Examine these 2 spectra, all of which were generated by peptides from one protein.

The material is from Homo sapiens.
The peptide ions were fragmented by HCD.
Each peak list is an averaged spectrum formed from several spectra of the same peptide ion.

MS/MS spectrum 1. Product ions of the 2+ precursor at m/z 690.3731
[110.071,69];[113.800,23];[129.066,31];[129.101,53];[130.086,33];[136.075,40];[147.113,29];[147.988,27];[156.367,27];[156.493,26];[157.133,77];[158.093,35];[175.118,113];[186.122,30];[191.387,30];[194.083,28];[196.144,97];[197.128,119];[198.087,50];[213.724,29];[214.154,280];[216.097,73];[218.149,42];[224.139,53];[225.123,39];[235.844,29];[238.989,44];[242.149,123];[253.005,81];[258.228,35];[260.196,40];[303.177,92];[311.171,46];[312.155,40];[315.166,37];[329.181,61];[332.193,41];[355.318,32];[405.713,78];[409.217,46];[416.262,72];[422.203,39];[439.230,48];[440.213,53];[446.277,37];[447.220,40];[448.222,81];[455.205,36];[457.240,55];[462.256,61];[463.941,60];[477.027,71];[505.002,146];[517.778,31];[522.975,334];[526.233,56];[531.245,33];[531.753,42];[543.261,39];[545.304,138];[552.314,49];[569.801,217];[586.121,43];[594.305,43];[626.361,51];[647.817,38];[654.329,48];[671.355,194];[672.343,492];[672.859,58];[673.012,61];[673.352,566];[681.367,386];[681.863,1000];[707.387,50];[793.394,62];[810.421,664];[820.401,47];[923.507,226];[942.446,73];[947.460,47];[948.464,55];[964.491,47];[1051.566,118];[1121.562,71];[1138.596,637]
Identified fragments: 175.12 is y1, 303.18 is y2, 416.26 is y3, 545.30 is y4, 673.35 is y5, 810.42 is y6, 405.71 is y6 2+, 923.51 is y7, 462.26 is y7 2+, 1051.57 is y8, 1138.60 is y9, 569.80 is y9 2+, 242.15 is b2, 329.18 is b3, 457.24 is b4, 707.39 is b6, 964.49 is b8, 158.09 is y1-NH3, 793.39 is y6-NH3, 517.78 is y8-NH3 2+, 1121.56 is y9-NH3, 224.14 is b2-H2O, 225.12 is b2-NH3, 311.17 is b3-H2O, 312.16 is b3-NH3, 439.23 is b4-H2O, 440.21 is b4-NH3, 552.31 is b5-H2O, 409.22 is b7-H2O 2+, 947.46 is b8-NH3, 594.31 is b10-H2O 2+, 214.15 is a2, 681.37 is p-H2O 2+, 681.86 is p-NH3 2+, 198.09 is internal SQ-H2O, 216.10 is internal SQ, 110.07 is imm(H), 948.46 is b8-NH3 M+1
Potential peptides:
#1 QISQLHQEIQR: secure

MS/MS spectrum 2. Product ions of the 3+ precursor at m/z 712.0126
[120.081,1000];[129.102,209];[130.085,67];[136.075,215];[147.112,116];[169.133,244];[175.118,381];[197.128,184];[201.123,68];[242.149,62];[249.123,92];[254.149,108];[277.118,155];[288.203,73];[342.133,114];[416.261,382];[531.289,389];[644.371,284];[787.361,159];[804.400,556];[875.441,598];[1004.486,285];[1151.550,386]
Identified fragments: 175.12 is y1, 288.20 is y2, 416.26 is y3, 531.29 is y4, 644.37 is y5, 804.40 is y6, 875.44 is y7, 1004.49 is y8, 1151.55 is y9, 787.36 is b8, 169.13 is internal PV-CO, 197.13 is internal PV, 242.15 is internal QL, 249.12 is internal FE-CO, 277.12 is internal FE, 120.08 is imm(F)
Potential peptides:
#1 SGSQQGLEPVFEAC(+57.02)LDQLR: secure

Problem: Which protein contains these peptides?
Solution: Keratin, type II cytoskeletal 78 (KRT78, Q8N1N4).

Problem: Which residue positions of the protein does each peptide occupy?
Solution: SGSQQGLEPVFEACLDQLR (152-170), QISQLHQEIQR (328-338).

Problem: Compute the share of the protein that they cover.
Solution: covered=30; length=520 residues; coverage=6%